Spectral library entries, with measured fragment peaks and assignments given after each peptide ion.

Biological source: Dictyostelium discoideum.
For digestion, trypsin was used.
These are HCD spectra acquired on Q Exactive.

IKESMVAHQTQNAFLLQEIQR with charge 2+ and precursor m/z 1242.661
175.12 -- 25 (y1)
209.10 -- 5 (internal-AH)
303.18 -- 14 (y2)
348.12 -- 9 (internal-ESM)
361.19 -- 9
371.23 -- 5 (b3)
416.26 -- 31 (y3)
447.19 -- 11 (internal-ESMV)
513.31 -- 11
545.31 -- 18 (y4)
575.29 -- 12
589.30 -- 11 (b5)
646.33 -- 9
660.37 -- 13
673.37 -- 34 (y5)
688.37 -- 30 (b6)
759.41 -- 38 (b7)
786.45 -- 39 (y6)
863.46 -- 9 (y14^2)
863.96 -- 17 (y14^2+i)
868.48 -- 27 (a8)
896.47 -- 48 (b8)
899.54 -- 33 (y7)
948.51 -- 8 (y16^2)
1014.54 -- 9
1024.53 -- 37 (b9)
1046.60 -- 28 (y8)
1057.56 -- 20 (y18^2)
1058.05 -- 18
1114.07 -- 9
1114.63 -- 9
1117.65 -- 24 (y9)
1122.08 -- 14 (y19^2)
1125.57 -- 14 (b10)
1126.59 -- 10
1186.63 -- 9
1221.16 -- 8
1226.15 -- 9
1231.68 -- 32 (y10)
1233.68 -- 28
1234.16 -- 60 (precursor-NH3^2)
1234.65 -- 100 (precursor-NH3^2+i)
1253.64 -- 9 (b11)
1254.65 -- 11 (b11+i)
1359.74 -- 31 (y11)
1361.77 -- 10
1367.70 -- 15
1438.72 -- 10 (b13)
1460.79 -- 89 (y12)
1570.86 -- 9 (y13-H2O)
1571.83 -- 19 (y13-NH3)
1585.80 -- 14 (b14)
1588.85 -- 81 (y13)
1698.88 -- 11 (b15)
1725.91 -- 98 (y14)
1779.95 -- 9 (y15-NH3)
1796.94 -- 75 (y15)
1797.95 -- 93 (y15+i)
1811.98 -- 9 (b16)
1812.95 -- 8
1896.07 -- 20
1897.02 -- 21
1898.05 -- 12
1941.04 -- 8
Assignment confidence: near certain, 99%

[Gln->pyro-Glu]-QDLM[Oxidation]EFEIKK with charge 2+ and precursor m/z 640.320
91.95 -- 3
101.07 -- 3 (Q immonium)
102.06 -- 22 (E immonium)
104.05 -- 7 (M immonium)
110.07 -- 11
120.08 -- 28 (F immonium)
129.09 -- 4
129.10 -- 100 (y1-H2O)
130.05 -- 2
130.07 -- 10
130.09 -- 10 (y1-NH3)
136.08 -- 10
147.11 -- 15 (y1)
158.09 -- 3
159.09 -- 6
166.12 -- 31
175.12 -- 10
184.04 -- 3
187.14 -- 2
197.13 -- 7
201.07 -- 3
207.12 -- 9
209.04 -- 3
213.09 -- 2
215.14 -- 11
235.12 -- 12
242.19 -- 6
262.15 -- 29
275.21 -- 13 (y2)
277.09 -- 7
277.12 -- 6
312.16 -- 4 (a3)
340.15 -- 10 (b3)
342.12 -- 7
353.10 -- 3
361.60 -- 3
361.64 -- 3
364.16 -- 6
376.20 -- 7
377.18 -- 7
388.29 -- 6 (y3)
406.16 -- 2 (internal-EFE)
414.24 -- 2
470.74 -- 3 (y7^2)
475.27 -- 3
487.18 -- 10 (b4)
546.62 -- 3
566.27 -- 2
599.31 -- 3
604.31 -- 7
608.32 -- 17 (precursor-CH4SO^2)
616.23 -- 6 (b5)
617.34 -- 3
629.33 -- 2
664.40 -- 9 (y5)
755.37 -- 3
755.88 -- 3
793.45 -- 11 (y6)
819.90 -- 3
834.40 -- 2
876.48 -- 3 (y7-CH4SO)
940.48 -- 2 (y7)
1114.63 -- 9
1275.63 -- 3
Assignment confidence: near certain, 99%